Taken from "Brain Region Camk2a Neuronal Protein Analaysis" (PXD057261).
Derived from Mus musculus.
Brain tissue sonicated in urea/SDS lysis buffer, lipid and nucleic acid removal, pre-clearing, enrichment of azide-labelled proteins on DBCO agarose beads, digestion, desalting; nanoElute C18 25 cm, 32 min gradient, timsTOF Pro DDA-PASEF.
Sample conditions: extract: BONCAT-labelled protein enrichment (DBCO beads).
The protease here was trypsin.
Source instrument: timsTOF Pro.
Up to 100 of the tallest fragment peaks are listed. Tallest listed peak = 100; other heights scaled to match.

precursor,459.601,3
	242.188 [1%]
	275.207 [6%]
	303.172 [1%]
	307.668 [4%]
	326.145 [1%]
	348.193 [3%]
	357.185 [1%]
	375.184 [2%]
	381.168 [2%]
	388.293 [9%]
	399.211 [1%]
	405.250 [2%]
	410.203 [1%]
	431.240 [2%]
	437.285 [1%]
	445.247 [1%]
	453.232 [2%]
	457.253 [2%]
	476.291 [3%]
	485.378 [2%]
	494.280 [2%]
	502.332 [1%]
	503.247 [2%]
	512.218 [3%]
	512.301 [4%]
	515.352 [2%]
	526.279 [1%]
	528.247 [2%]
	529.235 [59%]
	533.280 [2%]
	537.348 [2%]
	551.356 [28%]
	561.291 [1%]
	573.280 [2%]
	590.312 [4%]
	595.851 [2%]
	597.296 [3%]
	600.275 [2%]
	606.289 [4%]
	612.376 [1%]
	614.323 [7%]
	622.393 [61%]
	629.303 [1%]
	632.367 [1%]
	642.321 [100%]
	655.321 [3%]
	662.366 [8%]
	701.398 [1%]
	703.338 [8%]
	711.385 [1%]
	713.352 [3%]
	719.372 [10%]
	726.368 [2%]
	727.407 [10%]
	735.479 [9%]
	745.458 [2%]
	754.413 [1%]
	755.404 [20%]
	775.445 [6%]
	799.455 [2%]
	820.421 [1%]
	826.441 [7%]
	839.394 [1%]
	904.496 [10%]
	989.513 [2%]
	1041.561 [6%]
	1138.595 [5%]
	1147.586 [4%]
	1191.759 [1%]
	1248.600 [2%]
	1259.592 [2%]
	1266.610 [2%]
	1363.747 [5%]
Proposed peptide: GERADLIAYLKK (99%)
PTMs: none
Calculated monoisotopic mass: 1375.7823 Da
Cleavages seen: 6 of 11
Protein match: Cytochrome c, somatic (Cycs, P62897)
Protein positions: 90-101
Protein's organism: Mus musculus
Neutral mass: 1375.781 Da
Assigned peaks:
internal-LK: 242.188
y(2): 275.207
b(3)-NH3: 326.145
internal-IAY: 348.193
y(3): 388.293
internal-YLK: 405.250
internal-AYLK: 476.291
b(5): 529.235
y(4): 551.356
a(6): 614.323
y(5): 622.393
b(6): 642.321
a(7): 727.407
y(6): 735.479
b(7): 755.404
b(8): 826.441
b(9): 989.513